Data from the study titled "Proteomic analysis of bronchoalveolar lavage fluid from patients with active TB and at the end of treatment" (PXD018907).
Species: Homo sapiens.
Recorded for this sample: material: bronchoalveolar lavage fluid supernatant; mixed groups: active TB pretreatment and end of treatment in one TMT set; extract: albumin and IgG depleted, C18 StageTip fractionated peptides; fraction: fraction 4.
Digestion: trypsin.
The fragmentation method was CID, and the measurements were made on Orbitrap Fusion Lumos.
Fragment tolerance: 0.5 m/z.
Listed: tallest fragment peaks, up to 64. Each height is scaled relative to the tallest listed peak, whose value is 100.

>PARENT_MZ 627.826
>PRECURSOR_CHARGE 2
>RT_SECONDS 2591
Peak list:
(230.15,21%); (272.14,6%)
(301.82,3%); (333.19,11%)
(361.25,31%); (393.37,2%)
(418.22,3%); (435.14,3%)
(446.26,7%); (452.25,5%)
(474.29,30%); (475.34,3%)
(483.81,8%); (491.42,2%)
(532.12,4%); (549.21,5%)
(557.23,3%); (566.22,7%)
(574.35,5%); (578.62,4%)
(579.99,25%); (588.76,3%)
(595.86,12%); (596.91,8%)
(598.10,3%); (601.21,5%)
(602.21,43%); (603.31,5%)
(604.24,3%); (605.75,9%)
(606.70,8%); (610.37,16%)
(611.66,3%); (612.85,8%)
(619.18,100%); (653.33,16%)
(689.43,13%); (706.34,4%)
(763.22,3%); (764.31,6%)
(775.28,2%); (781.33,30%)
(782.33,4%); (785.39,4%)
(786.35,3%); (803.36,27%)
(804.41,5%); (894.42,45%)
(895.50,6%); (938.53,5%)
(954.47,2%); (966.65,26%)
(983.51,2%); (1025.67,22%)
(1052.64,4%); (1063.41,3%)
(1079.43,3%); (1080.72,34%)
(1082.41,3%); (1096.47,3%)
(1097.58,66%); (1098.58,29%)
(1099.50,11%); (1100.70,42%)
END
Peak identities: y3 at 452.25; y4 at 566.22; y5 at 653.33; y6 at 781.33; y7 at 894.42; b1 at 361.25; b2 at 474.29; b3 at 602.21; b4 at 689.43; b5 at 803.36; b6 at 966.65; b7 at 1080.72; y2-NH3 at 272.14; y3-NH3 at 435.14; y4-NH3 at 549.21; y6-NH3 at 764.31; b5-H2O at 785.39; a1 at 333.19; a2 at 446.26; a3 at 574.35; a6 at 938.53; precursor-H2O 2+ at 619.18; b2 M+1 at 475.34; b3 M+1 at 603.31; y6 M+1 at 782.33; b5 M+1 at 804.41; y7 M+1 at 895.50
Rank 1: [+229.1629]-MIQSNYNR
P(correct): 0.99
Mods: a TMT 6/10/11-plex tag on the N-terminus; Backbone bonds with an ion: 7 of 7; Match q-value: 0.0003; Protein: Transcobalamin-1 (TCN1, P20061); Observed mass: 1253.637 Da